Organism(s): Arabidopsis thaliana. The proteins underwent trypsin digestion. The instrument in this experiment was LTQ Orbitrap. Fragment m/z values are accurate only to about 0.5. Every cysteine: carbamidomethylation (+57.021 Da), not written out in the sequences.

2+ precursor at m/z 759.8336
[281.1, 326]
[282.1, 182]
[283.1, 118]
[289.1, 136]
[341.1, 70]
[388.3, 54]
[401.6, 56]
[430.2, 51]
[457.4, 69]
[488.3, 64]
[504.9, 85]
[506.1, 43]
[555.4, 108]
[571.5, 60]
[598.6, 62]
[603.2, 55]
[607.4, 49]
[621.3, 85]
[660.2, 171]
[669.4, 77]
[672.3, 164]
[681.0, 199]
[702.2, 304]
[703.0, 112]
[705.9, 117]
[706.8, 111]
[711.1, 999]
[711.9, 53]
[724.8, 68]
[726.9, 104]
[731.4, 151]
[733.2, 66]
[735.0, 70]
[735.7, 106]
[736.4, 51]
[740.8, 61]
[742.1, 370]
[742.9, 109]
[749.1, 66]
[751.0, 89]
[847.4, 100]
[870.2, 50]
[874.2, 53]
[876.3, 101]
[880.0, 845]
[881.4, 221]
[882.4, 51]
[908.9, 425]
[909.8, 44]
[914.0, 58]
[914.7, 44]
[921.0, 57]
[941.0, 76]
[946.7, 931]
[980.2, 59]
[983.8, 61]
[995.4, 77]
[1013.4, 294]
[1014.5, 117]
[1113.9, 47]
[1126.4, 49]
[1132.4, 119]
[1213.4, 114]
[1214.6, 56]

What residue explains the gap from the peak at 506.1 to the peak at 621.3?
Peak-to-peak difference 115.2; matches aspartate (D), residue mass 115.0.

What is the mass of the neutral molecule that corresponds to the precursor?
Neutral mass = 2 × (m/z − 1.00728) = 1517.653 Da.

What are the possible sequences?
1. SAFSLDQTNS[Phospho]VNR (0.85)
2. SAFSLDQT[Phospho]NSVNR (0.15)
Localization is not certain.

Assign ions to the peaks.
289.1 y2, 388.3 y3, 457.4 y4-H3PO4, 488.3 b5-H2O, 506.1 b5, 555.4 y4, 603.2 b6-H2O, 607.4 y10(2+), 621.3 b6, 669.4 y5, 672.3 y6-H3PO4, 681.0 y11(2+), 711.1 p-H3PO4(2+), 731.4 b7-H2O, 751.0 p-H2O(2+), 881.4 y7-NH3, 882.4 y7-NH3 M+1, 995.4 y8-H2O, 1013.4 y8, 1014.5 y8 M+1, 1126.4 y9, 1132.4 b11-H3PO4, 1213.4 y10 or b11-NH3

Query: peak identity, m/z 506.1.
m/z 506.1: b5, the first 5 residues (SAFSL), charge 1+.

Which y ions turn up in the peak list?
y2, y3, y4, y5, y8, y9, y10 and y11.